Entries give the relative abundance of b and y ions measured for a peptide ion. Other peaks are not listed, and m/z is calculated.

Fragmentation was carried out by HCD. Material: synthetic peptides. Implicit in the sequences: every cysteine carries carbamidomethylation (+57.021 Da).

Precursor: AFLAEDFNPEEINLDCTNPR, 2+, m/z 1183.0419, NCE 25
[175.119 24] [y1+]
[219.113 68] [b2+]
[272.172 180] [y2+]
[332.197 160] [b3+]
[386.215 58] [y3+]
[403.234 79] [b4+]
[487.262 67] [y4+]
[532.277 79] [b5+]
[647.293 281] [y5+]
[647.304 281] [b6+]
[729.338 42] [y12++]
[762.320 195] [y6+]
[794.372 150] [b7+]
[875.404 106] [y7+]
[908.415 242] [b8+]
[989.447 426] [y8+]
[1017.447 70] [y17++]
[1073.989 46] [y18++]
[1102.531 204] [y9+]
[1231.574 99] [y10+]
[1263.553 62] [b11+]
[1360.616 64] [y11+]
[1376.637 99] [b12+]
[1457.669 1000] [y12+]
[1571.712 251] [y13+]
[1603.764 66] [b14+]
[1718.780 82] [y14+]
[1718.791 82] [b15+]
[1833.807 68] [y15+]
[1962.850 28] [y16+]

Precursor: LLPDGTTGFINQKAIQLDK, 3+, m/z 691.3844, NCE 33
[147.113 841] [y1+]
[227.175 425] [b2+]
[262.140 562] [y2+]
[375.224 424] [y3+]
[503.282 482] [y4+]
[529.304 115] [y9++]
[597.324 348] [b6+]
[659.380 399] [y11++]
[687.404 804] [y6+]
[738.414 477] [y13++]
[815.499 512] [y7+]
[817.449 831] [y15++]
[874.963 1000] [y16++]
[923.489 855] [y17++]
[1057.600 498] [y9+]

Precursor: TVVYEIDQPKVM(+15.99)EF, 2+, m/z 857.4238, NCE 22
[166.086 36] [y1+]
[201.123 595] [b2+]
[295.129 128] [y2+]
[300.192 516] [b3+]
[442.164 195] [y3+]
[463.255 182] [b4+]
[541.233 69] [y4+]
[592.298 323] [b5+]
[626.300 12] [y10++]
[636.845 18] [b11++]
[669.328 56] [y5+]
[705.382 202] [b6+]
[707.832 178] [y11++]
[710.363 87] [b12++]
[757.366 282] [y12++]
[766.380 1000] [y6+]
[774.884 222] [b13++]
[820.409 140] [b7+]
[894.439 176] [y7+]
[948.467 272] [b8+]
[1009.466 566] [y8+]
[1045.520 11] [b9+]
[1122.550 386] [y9+]
[1173.615 31] [b10+]
[1251.593 284] [y10+]
[1272.683 151] [b11+]
[1414.656 288] [y11+]
[1419.719 137] [b12+]
[1513.724 106] [y12+]

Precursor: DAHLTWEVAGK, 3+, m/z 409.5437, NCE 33
[147.113 503] [y1+]
[187.071 22] [b2+]
[187.624 38] [y4++]
[204.134 905] [y2+]
[269.635 18] [b5++]
[275.171 1000] [y3+]
[324.130 774] [b3+]
[362.674 22] [b6++]
[374.240 561] [y4+]
[437.214 340] [b4+]
[503.282 229] [y5+]
[538.262 423] [b5+]
[689.362 28] [y6+]
[724.341 101] [b6+]
[853.384 93] [b7+]

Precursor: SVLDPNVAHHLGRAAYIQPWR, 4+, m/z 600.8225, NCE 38
[175.119 476] [y1+]
[187.108 75] [b2+]
[458.251 312] [y3+]
[489.932 61] [b14+++]
[489.937 61] [y12+++]
[535.623 81] [y13+++]
[559.302 104] [y14+++]
[586.310 129] [y4+]
[592.315 103] [b11++]
[592.325 103] [y15+++]
[609.331 192] [y10++]
[630.340 181] [y16+++]
[662.690 1000] [y17+++]
[665.873 375] [y11++]
[699.394 73] [y5+]
[734.394 691] [b14++]
[734.402 691] [y12++]
[796.420 149] [b8+]
[802.931 577] [y13++]
[838.450 771] [y14++]
[862.457 71] [y6+]
[887.984 342] [y15++]
[945.006 418] [y16++]
[993.532 243] [y17++]
[1004.531 98] [y8+]

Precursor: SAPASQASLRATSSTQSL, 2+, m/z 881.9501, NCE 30
[132.102 103] [y1+]
[159.076 74] [b2+]
[219.134 168] [y2+]
[256.129 478] [b3+]
[327.166 156] [b4+]
[347.193 160] [y3+]
[414.198 59] [b5+]
[448.240 85] [y4+]
[542.257 90] [b6+]
[613.294 91] [b7+]
[622.304 53] [y6+]
[723.352 81] [y7+]
[802.916 1000] [y16++]
[950.490 204] [y9+]
[969.511 97] [b10+]
[1040.548 73] [b11+]
[1063.574 157] [y10+]
[1141.596 180] [b12+]
[1150.606 444] [y11+]
[1221.643 523] [y12+]
[1228.628 93] [b13+]
[1315.660 117] [b14+]
[1349.702 268] [y13+]
[1416.708 133] [b15+]
[1436.734 381] [y14+]
[1507.771 114] [y15+]
[1604.824 71] [y16+]

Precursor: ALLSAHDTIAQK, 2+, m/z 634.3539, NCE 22
[147.113 185] [y1+]
[185.128 298] [b2+]
[275.171 103] [y2+]
[298.213 172] [b3+]
[346.208 181] [y3+]
[385.245 96] [b4+]
[406.717 49] [y7++]
[442.235 49] [y8++]
[456.282 48] [b5+]
[459.293 28] [y4+]
[461.753 13] [b9++]
[485.751 442] [y9++]
[497.272 31] [b10++]
[542.293 1000] [y10++]
[560.340 111] [y5+]
[561.301 30] [b11++]
[593.341 96] [b6+]
[598.835 146] [y11++]
[675.367 152] [y6+]
[708.367 86] [b7+]
[809.415 44] [b8+]
[812.426 285] [y7+]
[883.463 137] [y8+]
[922.499 101] [b9+]
[970.495 277] [y9+]
[993.536 120] [b10+]
[1083.579 119] [y10+]
[1121.595 136] [b11+]

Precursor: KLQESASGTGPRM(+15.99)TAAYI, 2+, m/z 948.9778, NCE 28
[242.186 126] [b2+]
[295.165 158] [y2+]
[370.245 255] [b3+]
[499.287 210] [b4+]
[586.320 171] [b5+]
[657.357 254] [b6+]
[730.862 121] [b14++]
[744.389 293] [b7+]
[766.380 352] [b15++]
[801.410 99] [b8+]
[801.899 880] [b16++]
[828.388 167] [y16++]
[883.431 1000] [b17++]
[884.930 97] [y17++]
[902.458 144] [b9+]
[938.476 125] [y8+]
[959.479 115] [b10+]
[995.498 249] [y9+]
[1096.546 103] [y10+]
[1153.567 213] [y11+]
[1240.599 208] [y12+]
[1311.636 146] [y13+]
[1398.668 161] [y14+]

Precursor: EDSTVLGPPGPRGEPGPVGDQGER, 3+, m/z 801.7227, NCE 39
[175.119 771] [y1+]
[181.095 89] [y3++]
[245.077 240] [b2+]
[332.109 69] [b3+]
[489.242 1000] [y4+]
[661.290 157] [y6+]
[851.419 180] [y17++]
[857.411 82] [y8+]
[871.939 94] [b18++]
[879.930 488] [y18++]
[914.433 80] [y9+]
[936.472 205] [y19++]
[1011.485 343] [y10+]
[1197.549 113] [y12+]

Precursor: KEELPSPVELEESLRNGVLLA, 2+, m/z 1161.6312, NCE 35
[203.139 51] [y2+]
[258.145 415] [b2+]
[387.187 337] [b3+]
[500.271 1000] [b4+]
[597.324 102] [b5+]
[657.375 37] [y12++]
[684.356 290] [b6+]
[742.457 127] [y7+]
[855.541 75] [y8+]
[880.477 109] [b8+]
[911.999 40] [y17++]
[942.573 271] [y9+]
[968.541 76] [y18++]
[1004.023 171] [b18++]
[1009.520 86] [b9+]
[1060.565 205] [b19++]
[1071.616 254] [y10+]
[1117.107 99] [b20++]
[1122.604 50] [b10+]
[1200.658 234] [y11+]
[1251.647 36] [b11+]
[1313.742 223] [y12+]
[1442.785 124] [y13+]
[1638.906 105] [y15+]

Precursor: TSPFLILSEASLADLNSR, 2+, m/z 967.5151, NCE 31
[175.119 293] [y1+]
[376.194 137] [y3+]
[489.278 270] [y4+]
[546.292 251] [b5+]
[604.305 229] [y5+]
[659.376 210] [b6+]
[675.342 365] [y6+]
[788.426 155] [y7+]
[875.458 428] [y8+]
[946.495 549] [y9+]
[1075.538 238] [y10+]
[1162.570 1000] [y11+]
[1275.654 932] [y12+]
[1388.738 371] [y13+]
[1501.822 136] [y14+]

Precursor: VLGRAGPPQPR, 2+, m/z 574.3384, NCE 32
[175.119 323] [y1+]
[213.160 331] [b2+]
[272.172 303] [y2+]
[297.672 67] [y5++]
[374.727 66] [b8++]
[426.282 290] [b4+]
[439.751 84] [y8++]
[468.262 238] [y9++]
[497.319 78] [b5+]
[524.804 152] [y10++]
[554.341 273] [b6+]
[594.336 409] [y5+]
[651.357 558] [y6+]
[722.394 893] [y7+]
[876.505 1000] [b9+]
[973.558 122] [b10+]